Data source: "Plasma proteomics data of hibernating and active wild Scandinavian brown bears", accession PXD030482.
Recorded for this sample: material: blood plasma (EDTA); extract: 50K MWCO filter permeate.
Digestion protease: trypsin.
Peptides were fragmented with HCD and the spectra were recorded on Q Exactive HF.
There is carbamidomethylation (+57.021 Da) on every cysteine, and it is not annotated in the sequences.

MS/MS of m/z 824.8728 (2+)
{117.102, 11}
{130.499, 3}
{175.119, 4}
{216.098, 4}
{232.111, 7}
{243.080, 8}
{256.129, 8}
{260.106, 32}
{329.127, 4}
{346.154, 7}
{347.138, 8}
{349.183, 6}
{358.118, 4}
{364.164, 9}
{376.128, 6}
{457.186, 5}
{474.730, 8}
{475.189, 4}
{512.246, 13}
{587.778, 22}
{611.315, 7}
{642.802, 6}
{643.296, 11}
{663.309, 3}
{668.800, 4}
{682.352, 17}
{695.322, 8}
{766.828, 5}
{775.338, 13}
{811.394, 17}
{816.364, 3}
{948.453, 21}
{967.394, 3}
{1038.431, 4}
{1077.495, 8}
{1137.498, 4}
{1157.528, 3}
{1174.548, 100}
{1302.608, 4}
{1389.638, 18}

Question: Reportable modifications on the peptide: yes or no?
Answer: Nope.

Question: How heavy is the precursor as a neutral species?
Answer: A neutral mass of 1647.731 Da follows from (m/z − 1.00728) × 2.

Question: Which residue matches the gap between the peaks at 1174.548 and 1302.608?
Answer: Gap of 128.060 observed, consistent with residue mass 128.059 for glutamine (Q).

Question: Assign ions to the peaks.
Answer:
| m/z | ion |
|---|---|
| 175.119 | y1 |
| 216.098 | int(SQ) |
| 232.111 | a2 |
| 260.106 | b2 |
| 329.127 | b3-18 |
| 347.138 | b3 |
| 349.183 | y3 |
| 358.118 | int(CSQ-18) |
| 364.164 | int(PEH) |
| 376.128 | int(CSQ) |
| 457.186 | b4-18 |
| 474.730 | y8^2 |
| 512.246 | y4 |
| 587.778 | y10^2 |
| 611.315 | y5 |
| 642.802 | y11-18^2 |
| 643.296 | y11-17^2 |
| 663.309 | int(PEHEAV) |
| 682.352 | y6 |
| 695.322 | y12^2 |
| 766.828 | y13-17^2 |
| 775.338 | y13^2 |
| 811.394 | y7 |
| 816.364 | prec-17^2 |
| 948.453 | y8 |
| 967.394 | b8 |
| 1038.431 | b9 |
| 1077.495 | y9 |
| 1137.498 | b10 |
| 1157.528 | y10-17 |
| 1174.548 | y10 |
| 1302.608 | y11 |
| 1389.638 | y12 |

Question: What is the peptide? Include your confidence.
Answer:
1. VCSQPEHEAVYSSR	very high

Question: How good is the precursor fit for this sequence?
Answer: Using the theoretical m/z of 824.8728, one obtains an error of 0.0 ppm.

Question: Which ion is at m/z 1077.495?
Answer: The m/z 1077.495 peak is y9, meaning the last 9 residues (EHEAVYSSR), charge 1+.